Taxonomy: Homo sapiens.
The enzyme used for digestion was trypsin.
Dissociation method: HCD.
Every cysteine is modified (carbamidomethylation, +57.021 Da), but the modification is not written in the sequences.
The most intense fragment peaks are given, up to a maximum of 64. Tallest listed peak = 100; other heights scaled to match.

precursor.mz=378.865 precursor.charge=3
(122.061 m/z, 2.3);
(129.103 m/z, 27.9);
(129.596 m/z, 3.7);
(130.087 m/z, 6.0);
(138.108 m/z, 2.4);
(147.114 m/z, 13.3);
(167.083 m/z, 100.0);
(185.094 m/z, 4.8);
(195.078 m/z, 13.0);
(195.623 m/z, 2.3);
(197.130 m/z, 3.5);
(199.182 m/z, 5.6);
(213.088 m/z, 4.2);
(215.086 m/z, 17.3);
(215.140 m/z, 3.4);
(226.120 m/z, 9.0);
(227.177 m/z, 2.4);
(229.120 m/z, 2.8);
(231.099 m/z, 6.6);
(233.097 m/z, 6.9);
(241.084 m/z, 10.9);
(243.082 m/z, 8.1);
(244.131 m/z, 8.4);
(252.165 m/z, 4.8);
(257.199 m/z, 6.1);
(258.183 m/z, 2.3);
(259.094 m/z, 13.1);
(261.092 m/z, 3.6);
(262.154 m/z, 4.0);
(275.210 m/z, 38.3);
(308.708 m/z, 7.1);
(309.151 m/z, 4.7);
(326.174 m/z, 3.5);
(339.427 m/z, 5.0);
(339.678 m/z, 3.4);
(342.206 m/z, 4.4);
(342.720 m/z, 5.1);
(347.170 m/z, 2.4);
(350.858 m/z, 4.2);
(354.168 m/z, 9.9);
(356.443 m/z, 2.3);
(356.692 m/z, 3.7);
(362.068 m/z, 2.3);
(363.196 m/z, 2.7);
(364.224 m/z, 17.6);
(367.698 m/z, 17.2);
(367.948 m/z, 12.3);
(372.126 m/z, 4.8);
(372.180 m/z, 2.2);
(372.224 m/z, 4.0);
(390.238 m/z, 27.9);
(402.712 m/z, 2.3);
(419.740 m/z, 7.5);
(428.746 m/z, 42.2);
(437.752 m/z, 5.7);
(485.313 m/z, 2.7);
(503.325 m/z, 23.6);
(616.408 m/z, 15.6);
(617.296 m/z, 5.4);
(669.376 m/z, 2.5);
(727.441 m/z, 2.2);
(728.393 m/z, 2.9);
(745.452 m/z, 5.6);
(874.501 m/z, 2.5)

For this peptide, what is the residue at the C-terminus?
K, lysine.

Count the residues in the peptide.
The peptide is 9 residues long.

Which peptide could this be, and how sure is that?
EMEELLDKK 0.99

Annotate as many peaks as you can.
* 428.746 = y7-H2O 2+
* 275.210 = y2
* 129.103 = y1-H2O
* 390.238 = y3
* 503.325 = y4
* 364.224 = y6-H2O 2+
* 616.408 = y5
* 147.114 = y1
* 259.094 = EE internal
* 241.084 = EE-H2O internal
* 354.168 = EEL-H2O internal
* 244.131 = DK internal
* 243.082 = b2-H2O
* 308.708 = y5 2+
* 233.097 = a2
* 231.099 = EE-CO internal
* 257.199 = y2-H2O
* 130.087 = y1-NH3
* 437.752 = y7 2+
* 745.452 = y6
* 199.182 = LL-CO internal
* 252.165 = y4 2+
* 372.126 = b3-H2O
* 342.206 = LLD internal
* 372.224 = y3-H2O
* 129.596 = y2-NH3 2+
* 261.092 = b2
* 229.120 = LD internal
* 485.313 = y4-H2O
* 874.501 = y7
* 138.108 = y2 2+
* 227.177 = LL internal
* 258.183 = y2-NH3
* 195.623 = y3 2+
* 372.180 = EEL internal
* 727.441 = y6-H2O

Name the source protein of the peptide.
Coiled-coil domain-containing protein 102B (CCDC102B, Q68D86), residues 389 to 397.

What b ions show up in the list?
b2.

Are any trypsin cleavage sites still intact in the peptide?
Count: 1. Location: after K8.